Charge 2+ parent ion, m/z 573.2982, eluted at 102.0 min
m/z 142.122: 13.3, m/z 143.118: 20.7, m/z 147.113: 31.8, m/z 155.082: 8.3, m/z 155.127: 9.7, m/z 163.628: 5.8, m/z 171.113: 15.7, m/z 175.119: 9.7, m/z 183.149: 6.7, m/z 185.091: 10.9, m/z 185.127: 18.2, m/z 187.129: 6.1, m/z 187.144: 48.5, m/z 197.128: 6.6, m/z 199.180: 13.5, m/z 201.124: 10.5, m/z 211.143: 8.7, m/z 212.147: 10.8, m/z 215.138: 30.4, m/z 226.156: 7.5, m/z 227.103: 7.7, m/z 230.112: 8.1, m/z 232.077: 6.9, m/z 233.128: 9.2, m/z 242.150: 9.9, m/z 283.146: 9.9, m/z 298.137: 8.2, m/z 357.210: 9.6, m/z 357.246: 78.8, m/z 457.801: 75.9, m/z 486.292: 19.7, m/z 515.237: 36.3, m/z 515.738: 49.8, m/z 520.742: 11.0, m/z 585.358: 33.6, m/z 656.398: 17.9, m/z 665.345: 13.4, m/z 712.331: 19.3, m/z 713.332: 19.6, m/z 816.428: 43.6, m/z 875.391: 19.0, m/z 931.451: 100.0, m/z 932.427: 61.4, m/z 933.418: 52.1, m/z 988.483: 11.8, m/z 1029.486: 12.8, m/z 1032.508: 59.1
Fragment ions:
ion	m/z
int. AV-CO	143.118
y1	147.113
int. AV	171.113
int. PL-CO	183.149
a2	187.144
b2-H2O	197.128
int. PL	211.143
b2	215.138
int. EP	227.103
int. C[+57.0215]A	232.077
y3	357.246
y4	486.292
y5	585.358
y6	656.398
y7	816.428
y8	931.451
y9	1032.508
Likeliest peptide: ITDC[+57.0215]AVEPLK (secure)
Elemental formula: C49H84N12O17S
Calculated monoisotopic mass: 1144.5798 Da
Precursor mass error: +1.8 ppm
Share of listed intensity explained: 49%
Bonds covered: 8 of 9

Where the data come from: Sample from Homo sapiens. Cleavage enzyme: trypsin. The fragmentation method was HCD.